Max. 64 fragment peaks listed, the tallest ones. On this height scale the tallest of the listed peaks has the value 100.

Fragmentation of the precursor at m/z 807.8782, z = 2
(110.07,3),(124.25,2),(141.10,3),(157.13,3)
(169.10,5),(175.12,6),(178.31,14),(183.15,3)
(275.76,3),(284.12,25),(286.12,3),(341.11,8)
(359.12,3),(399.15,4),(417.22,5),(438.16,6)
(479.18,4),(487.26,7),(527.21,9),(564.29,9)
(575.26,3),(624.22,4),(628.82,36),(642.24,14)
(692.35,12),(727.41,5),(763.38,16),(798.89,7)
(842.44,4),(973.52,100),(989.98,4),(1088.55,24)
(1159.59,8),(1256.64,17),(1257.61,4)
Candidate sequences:
1. EGGDPADPLAQFGGGAR (99%)
PTMs: none; Chemical formula: C68H103N21O25; Calculated mass: 1613.7434 Da; Mass error: -1.0 ppm; Bonds covered: 9 of 16; Source protein: Peroxisomal membrane protein PEX16 (FGENESH: predicted gene_1.382, A0A0K3CBK6); Position in protein: 245-261; Species: Rhodotorula toruloides; Observed mass: 1613.742 Da
What each peak is: 175.12: y1; 417.22: y5; 564.29: y6; 692.35: y7; 763.38: y8; 973.52: y10; 487.26: y10(2+); 1088.55: y11; 1159.59: y12; 1256.64: y13; 628.82: y13(2+); 359.12: b4; 527.21: b6; 642.24: b7; 341.11: b4-18; 438.16: b5-18; 624.22: b7-18; 141.10: int PA-28; 169.10: int PA; 284.12: int DPA; 399.15: int DPAD

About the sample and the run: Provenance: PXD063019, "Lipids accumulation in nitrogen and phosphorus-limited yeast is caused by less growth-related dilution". Species listed for the study: Yarrowia lipolytica and Rhodotorula toruloides. Proteins were proteolysed with trypsin. Fragmented by HCD.